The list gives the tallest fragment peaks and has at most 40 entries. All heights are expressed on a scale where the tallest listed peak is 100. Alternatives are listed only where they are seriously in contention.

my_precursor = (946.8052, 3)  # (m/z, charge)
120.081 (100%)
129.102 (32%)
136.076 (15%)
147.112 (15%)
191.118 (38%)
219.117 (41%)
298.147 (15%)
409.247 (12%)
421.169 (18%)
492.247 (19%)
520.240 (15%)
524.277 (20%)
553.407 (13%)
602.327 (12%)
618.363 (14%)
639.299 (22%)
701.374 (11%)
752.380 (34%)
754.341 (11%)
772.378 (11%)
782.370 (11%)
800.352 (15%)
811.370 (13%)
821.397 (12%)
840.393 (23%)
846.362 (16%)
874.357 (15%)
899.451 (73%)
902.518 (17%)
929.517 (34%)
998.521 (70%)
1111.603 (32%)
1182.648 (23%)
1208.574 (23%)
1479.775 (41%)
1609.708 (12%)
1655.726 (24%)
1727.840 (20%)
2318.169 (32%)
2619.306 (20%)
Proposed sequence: FASDVFSTNFKDPEAAIVFIN(deam)DYVK
Probability correct: 0.99
Theoretical neutral mass: 2837.3800 Da
Explained intensity: 63%
Bond coverage: 14 of 24
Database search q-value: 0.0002
Annotated peaks: {"immonium F": 120.081, "y1-H2O": 129.102, "immonium Y": 136.076, "y1": 147.112, "a2": 191.118, "b2": 219.117, "y3": 409.247, "b4": 421.169, "a5": 492.247, "b5": 520.240, "y4": 524.277, "y5": 639.299, "y6": 752.380, "b7": 754.341, "y7": 899.451, "y8": 998.521, "y9": 1111.603, "y10": 1182.648, "y13": 1479.775}

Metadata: The digest was prepared with trypsin.